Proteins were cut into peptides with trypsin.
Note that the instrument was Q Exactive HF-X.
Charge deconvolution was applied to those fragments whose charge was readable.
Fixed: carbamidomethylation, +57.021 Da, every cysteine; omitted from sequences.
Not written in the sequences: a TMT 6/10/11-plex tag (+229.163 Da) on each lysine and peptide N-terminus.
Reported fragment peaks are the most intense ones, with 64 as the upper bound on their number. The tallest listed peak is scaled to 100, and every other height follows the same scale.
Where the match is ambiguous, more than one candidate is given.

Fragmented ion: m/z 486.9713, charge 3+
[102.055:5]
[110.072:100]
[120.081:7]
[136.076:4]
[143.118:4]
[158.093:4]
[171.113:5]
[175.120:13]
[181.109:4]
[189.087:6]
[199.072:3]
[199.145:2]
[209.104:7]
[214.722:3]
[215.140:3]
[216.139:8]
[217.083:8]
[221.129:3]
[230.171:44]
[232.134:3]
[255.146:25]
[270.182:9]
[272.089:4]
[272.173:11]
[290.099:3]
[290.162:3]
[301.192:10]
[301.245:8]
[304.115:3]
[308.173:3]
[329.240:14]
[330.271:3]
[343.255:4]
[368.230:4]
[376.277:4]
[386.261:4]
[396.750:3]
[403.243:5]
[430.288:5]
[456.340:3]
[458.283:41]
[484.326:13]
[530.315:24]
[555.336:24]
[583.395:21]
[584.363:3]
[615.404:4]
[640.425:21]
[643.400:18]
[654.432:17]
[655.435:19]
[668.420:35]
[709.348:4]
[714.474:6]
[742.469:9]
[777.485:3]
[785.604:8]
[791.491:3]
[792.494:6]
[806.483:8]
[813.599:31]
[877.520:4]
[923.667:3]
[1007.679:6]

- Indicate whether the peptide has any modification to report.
  The answer is no.

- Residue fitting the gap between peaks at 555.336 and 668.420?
  Subtraction gives 113.084, which matches the residue mass of leucine or isoleucine (L/I) (113.084).

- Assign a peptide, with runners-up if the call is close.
  VEPIHAVVLPR 0.99

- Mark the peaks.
  - 102.055: immonium E
- 110.072: immonium H
- 143.118: AV-CO internal
- 158.093: y1-NH3
- 171.113: AV internal
- 175.120: y1
- 181.109: HA-CO internal
- 199.145: VV internal
- 209.104: HA internal
- 230.171: cleaved tag
- 255.146: y2-NH3
- 270.182: AVV internal
- 272.173: y2
- 301.245: a1
- 308.173: HAV internal
- 329.240: b1
- 368.230: y3-NH3
- 403.243: b5++
- 430.288: a2
- 458.283: b2
- 484.326: y4
- 555.336: b3
- 583.395: y5
- 640.425: a4
- 654.432: y6
- 668.420: b4
- 791.491: y7

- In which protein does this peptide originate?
  Zinc finger CCCH-type with G patch domain-containing protein (ZGPAT, Q8N5A5), residues 360 to 370.

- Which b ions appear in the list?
  b1, b2, b3, b4 and b5.